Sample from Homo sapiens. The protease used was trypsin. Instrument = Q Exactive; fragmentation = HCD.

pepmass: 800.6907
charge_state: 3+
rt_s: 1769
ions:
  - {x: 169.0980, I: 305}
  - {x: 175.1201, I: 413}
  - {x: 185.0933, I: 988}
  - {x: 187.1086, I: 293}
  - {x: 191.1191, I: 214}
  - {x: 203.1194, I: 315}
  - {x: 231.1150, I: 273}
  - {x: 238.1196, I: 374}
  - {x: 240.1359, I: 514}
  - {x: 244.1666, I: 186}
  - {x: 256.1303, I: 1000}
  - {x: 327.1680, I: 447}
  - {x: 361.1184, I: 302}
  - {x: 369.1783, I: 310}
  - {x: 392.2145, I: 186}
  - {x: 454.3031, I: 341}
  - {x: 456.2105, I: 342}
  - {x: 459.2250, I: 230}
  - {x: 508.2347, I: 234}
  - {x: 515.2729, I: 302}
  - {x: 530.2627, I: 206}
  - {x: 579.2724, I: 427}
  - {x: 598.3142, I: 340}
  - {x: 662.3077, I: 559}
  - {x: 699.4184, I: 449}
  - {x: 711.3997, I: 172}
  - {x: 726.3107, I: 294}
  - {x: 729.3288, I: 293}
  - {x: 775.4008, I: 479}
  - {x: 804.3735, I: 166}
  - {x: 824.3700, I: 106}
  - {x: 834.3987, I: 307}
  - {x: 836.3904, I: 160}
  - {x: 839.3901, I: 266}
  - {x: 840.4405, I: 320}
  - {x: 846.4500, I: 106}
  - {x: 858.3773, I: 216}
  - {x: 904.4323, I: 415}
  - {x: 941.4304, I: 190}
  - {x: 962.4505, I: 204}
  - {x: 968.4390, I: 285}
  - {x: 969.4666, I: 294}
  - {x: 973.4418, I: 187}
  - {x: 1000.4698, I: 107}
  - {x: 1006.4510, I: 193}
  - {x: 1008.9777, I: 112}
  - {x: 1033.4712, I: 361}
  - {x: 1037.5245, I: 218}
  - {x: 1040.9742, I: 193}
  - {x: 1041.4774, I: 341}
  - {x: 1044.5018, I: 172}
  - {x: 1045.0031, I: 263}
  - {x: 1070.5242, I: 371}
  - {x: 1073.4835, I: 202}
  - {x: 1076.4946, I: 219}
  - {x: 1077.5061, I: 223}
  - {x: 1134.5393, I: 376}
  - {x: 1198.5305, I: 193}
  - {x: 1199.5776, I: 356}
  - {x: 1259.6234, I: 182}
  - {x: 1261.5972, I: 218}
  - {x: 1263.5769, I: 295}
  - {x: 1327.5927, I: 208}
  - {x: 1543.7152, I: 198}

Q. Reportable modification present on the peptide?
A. Yes. Reportable: carbamidomethylation on C6, oxidation on M16 and oxidation on M19.

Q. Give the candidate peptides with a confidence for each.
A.
- SPAAEC[Carbamidomethyl]LSEKETEELM[Oxidation]AWM[Oxidation]R: confident

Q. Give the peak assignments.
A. b3 at 256.1303, b2 at 185.0933, y5-CH4SO at 662.3077, internal PAA at 240.1359, y6-CH4SO at 775.4008, b4 at 327.1680, y4 at 579.2724, y1 at 175.1201, b3-H2O at 238.1196, b5 at 456.2105, internal PAAE at 369.1783, y4-CH4SO at 515.2729, internal AEC[Carbamidomethyl] at 361.1184, y10-CH4SO at 1263.5769, y5 at 726.3107, b7 at 729.3288, y7 at 968.4390, y6 at 839.3901, y3 at 508.2347, y9 at 1198.5305

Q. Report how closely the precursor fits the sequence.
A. Calculated m/z: 800.6887; error: +2.5 ppm.

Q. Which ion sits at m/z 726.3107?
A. m/z 726.3107 is identified as y5, representing the last 5 residues (MAWMR), charge 1+.